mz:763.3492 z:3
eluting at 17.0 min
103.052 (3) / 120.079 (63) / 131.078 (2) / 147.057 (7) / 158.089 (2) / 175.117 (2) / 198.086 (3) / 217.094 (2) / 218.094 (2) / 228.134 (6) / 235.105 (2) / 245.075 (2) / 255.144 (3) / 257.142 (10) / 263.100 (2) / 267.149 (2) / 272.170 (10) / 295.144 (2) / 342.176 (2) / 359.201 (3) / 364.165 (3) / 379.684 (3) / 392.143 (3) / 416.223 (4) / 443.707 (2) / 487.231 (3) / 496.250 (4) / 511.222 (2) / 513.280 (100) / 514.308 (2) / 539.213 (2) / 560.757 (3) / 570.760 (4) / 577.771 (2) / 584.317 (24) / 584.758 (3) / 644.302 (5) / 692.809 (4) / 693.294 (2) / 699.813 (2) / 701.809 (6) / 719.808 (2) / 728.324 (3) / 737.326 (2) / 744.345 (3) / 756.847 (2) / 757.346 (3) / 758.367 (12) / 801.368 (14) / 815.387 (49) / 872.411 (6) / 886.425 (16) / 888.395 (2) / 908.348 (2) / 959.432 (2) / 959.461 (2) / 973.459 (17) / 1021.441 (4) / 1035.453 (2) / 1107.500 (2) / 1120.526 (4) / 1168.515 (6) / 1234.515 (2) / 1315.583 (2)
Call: INNC(+57.02)KFDEFFSAGC(+71.04)APGSPR (prob. 90%)
PTMs: carbamidomethylation on C4 and propionamide on C14; Molecular formula: C99H146N28O31S2; Error: +4.7 ppm; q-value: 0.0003; Taxon: Bos taurus; Precursor neutral mass: 2287.026 Da; Residues whose order the peaks leave open: I1-N2, C4-E8
Fragment annotation:
175.12,y1
272.17,y2
359.20,y3
416.22,y4
513.28,y5
257.14,y5^2
584.32,y6
758.37,y7
379.68,y7^2
815.39,y8
886.43,y9
443.71,y9^2
973.46,y10
487.23,y10^2
1120.53,y11
560.76,y11^2
228.13,b2
342.18,b3
1021.44,b8
511.22,b8^2
1168.52,b9
584.76,b9^2
1315.58,b10
701.81,b11^2
737.33,b12^2
888.40,b15^2
255.14,y2-NH3
496.25,y5-NH3
692.81,b11-H2O^2
693.29,b11-NH3^2
728.32,b12-H2O^2
756.85,b13-H2O^2
757.35,parent-H2O^3
245.08,int. DE
267.15,int. FF-CO
295.14,int. FF
392.14,int. FDE
539.21,int. FDEF
120.08,imm(F)

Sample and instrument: The material is from Homo sapiens. Conditions of this sample: strain: SH-SY5Y; material: culture medium (secretome); differentiation: retinoic acid and BDNF; dose: 100 µg/mL; medium: DMEM with 10% FBS; method: nanoLC ZenoTOF 7600 DDA. The peptides result from digestion with trypsin. How were the ions fragmented? By HCD.